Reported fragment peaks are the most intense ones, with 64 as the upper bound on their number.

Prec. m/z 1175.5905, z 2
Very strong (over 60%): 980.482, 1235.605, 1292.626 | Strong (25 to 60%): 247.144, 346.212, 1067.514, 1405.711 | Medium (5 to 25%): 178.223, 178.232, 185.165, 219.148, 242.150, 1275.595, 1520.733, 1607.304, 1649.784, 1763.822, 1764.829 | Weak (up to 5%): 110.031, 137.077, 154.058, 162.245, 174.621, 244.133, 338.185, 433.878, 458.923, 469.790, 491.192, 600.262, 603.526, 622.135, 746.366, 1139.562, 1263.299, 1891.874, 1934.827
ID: FVVIQNEDLGPASPLDST(-h2o)FYR
Chance of being right: 30%
Next best: FVVIQNEDLGPASPLD(-h2o)STFYR (prob. 30%); FVVIQNEDLGPASPLDS(-h2o)TFYR (prob. 25%); other (prob. 15%)
These differ only in where the modification sits.
From protein: Receptor tyrosine-protein kinase erbB-2 (ERBB2, P04626)
Peaks accounted for, assuming the first:
y2	338.185
y8	980.482
y9	1067.514
y11	1235.605
y12	1292.626
y13	1405.711
y14	1520.733
y15	1649.784
y16	1763.822
y17	1891.874
b2	247.144
b3	346.212
y12-NH3	1275.595
a2	219.148
int IQ	242.150
y16 iso1	1764.829

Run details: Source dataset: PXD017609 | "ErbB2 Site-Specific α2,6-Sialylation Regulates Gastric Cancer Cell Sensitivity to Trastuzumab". Source organism: Homo sapiens. Experimental condition: material: ErbB2 immunoprecipitate, gel band. Enzymatic digestion was performed using trypsin. The fragmentation method was HCD, and the measurements were made on Orbitrap Fusion.